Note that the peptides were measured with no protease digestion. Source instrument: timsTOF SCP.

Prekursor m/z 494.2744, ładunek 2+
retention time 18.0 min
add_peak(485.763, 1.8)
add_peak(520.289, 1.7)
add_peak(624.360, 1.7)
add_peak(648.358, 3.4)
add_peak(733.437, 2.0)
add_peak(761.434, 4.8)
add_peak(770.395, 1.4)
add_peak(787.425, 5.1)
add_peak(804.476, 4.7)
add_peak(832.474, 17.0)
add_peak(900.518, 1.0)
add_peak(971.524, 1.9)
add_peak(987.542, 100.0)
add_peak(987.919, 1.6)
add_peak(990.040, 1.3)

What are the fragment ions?
y5 624.360, y6 787.425, y7 900.518, b4 520.289, b5 648.358, b6 761.434, b7 832.474, y6-NH3 770.395, a6 733.437, a7 804.476, parent-NH3(2+) 485.763, parent 987.542

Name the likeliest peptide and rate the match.
1) SLYRQLAH 0.99

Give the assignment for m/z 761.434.
Ion b6 is the peak at m/z 761.434: the first 6 residues (SLYRQL), charge 1+.

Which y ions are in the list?
y5, y6 and y7.